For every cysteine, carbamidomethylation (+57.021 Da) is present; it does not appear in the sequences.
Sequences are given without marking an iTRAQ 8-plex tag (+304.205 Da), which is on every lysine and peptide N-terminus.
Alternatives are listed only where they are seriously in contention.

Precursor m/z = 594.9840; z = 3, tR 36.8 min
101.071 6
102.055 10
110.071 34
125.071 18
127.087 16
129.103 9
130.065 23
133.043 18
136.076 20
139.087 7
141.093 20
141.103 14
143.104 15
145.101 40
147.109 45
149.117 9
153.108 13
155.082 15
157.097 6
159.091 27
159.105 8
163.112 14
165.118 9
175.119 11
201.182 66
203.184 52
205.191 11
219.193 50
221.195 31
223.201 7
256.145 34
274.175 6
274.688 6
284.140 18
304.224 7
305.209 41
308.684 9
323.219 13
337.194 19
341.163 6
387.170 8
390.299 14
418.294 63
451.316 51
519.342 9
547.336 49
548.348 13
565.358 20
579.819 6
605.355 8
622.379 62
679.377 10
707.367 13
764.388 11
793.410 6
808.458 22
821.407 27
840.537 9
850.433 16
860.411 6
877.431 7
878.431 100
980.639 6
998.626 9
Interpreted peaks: 451.316: y1, 565.358: y2, 622.379: y3, 808.458: y4, 418.294: b1, 547.336: b2, 707.367: b3, 764.388: b4, 821.407: b5, 878.431: b6, 605.355: y3-NH3, 860.411: b6-H2O, 390.299: a1, 519.342: a2, 679.377: a3, 793.410: a5, 850.433: a6, 102.055: imm. E, 133.043: imm. C(cam), 159.091: imm. W, 305.209: intact tag
Call: LECGGGPWGNK 99%
Molecular formula: C64[13C]14H123N21[15N]2O22S; Mass error: -2.4 ppm; Intensity explained: 44%; Bond coverage: 10 of 10; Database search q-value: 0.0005; Neutral mass: 1781.930 Da; Order taken from the database: none

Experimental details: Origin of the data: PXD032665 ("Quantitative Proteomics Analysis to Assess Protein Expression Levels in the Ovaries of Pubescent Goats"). Organism of origin: Capra hircus. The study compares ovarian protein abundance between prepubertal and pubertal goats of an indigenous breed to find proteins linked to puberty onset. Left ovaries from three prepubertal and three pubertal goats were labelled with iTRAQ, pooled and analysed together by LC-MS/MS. Sample conditions: strain: Anhui white goat; material: ovary; itraq mix: prepubertal and pubertal ovaries. Digest: trypsin. What were the spectra measured on? Q Exactive HF.